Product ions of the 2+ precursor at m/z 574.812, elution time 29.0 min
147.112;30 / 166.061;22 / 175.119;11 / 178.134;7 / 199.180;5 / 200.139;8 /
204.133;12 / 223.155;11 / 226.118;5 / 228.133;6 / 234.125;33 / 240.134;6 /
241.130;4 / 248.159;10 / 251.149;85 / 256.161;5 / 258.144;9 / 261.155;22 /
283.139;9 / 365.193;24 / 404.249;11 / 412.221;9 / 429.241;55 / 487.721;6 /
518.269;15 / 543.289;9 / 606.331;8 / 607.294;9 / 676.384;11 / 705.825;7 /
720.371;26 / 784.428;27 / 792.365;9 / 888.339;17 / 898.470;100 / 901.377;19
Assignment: LHNLQNPANK
Probability: 99%
Modified residues: none
Elemental formula: C49H81N17O15
Monoisotopic mass: 1147.6098 Da
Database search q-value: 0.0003
Observed mass: 1147.609 Da
Marked peaks: 147.112 (y1), 261.155 (y2), 429.241 (y4), 543.289 (y5), 784.428 (y7), 898.470 (y8), 518.269 (y9^2), 251.149 (b2), 365.193 (b3), 606.331 (b5), 720.371 (b6), 412.221 (y4-NH3), 223.155 (a2), 200.139 (int. NL-CO), 228.133 (int. NL), 283.139 (int. NPA)

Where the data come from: Derived from Arabidopsis thaliana. GSrhino tag affinity purification on IgG magnetic beads from total protein extracts (some with DSP cross-linking or digitonin, or TAP), on-bead or in-solution Trypsin/Lys-C digestion, label-free LC-MS/MS on LTQ Orbitrap Velos or Q Exactive. The peptides result from digestion with trypsin.